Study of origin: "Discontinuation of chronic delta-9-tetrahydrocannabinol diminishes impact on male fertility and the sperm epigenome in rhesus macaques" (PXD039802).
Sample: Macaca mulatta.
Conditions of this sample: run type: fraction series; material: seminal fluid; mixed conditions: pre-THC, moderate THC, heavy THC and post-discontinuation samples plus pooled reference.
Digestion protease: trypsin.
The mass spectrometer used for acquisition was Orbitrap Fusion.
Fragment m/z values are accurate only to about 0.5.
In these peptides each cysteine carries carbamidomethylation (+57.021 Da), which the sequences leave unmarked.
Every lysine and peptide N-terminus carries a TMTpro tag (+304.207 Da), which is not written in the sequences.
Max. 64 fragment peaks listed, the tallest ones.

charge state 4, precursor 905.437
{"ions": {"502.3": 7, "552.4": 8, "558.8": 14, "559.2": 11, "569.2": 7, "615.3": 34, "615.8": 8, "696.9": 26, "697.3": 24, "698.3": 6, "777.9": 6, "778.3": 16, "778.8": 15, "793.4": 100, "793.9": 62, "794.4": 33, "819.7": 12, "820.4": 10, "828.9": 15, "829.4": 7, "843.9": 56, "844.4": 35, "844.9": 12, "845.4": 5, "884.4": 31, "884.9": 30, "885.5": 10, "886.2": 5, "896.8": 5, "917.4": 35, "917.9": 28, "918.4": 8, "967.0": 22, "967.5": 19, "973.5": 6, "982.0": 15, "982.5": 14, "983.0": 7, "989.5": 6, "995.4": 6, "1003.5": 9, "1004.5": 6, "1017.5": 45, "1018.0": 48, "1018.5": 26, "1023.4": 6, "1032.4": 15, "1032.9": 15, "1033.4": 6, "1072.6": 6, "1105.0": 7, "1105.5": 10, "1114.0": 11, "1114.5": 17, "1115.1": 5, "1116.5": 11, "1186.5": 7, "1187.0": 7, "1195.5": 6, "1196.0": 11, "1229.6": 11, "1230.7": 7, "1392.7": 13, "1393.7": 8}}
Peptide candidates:
#1 DWSFYLLYYTEFTPNEKDEYACR	99%
Chemical formula: C156[13C]14H238N32[15N]4O49S
Calculated mass: 3617.7310 Da
Cleavages seen: 10 of 22
Assigned peaks:
793.4: y10^2
843.9: y11^2
1017.5: b13^2
917.4: y12^2
615.3: b7^2
884.4: b11-H2O^2
967.0: b12^2
1032.4: y14^2
982.0: y13^2
1392.7: b8
1196.0: y16^2
1114.0: y15^2 or b15-H2O^2
1116.5: b6
1229.6: b7
1003.5: b5
1393.7: b8 iso1
552.4: y4-NH3
1105.0: y15-H2O^2
569.2: y4
1230.7: b7 iso1
1186.5: y16-H2O^2
1023.4: y14-H2O^2
1004.5: b5 iso1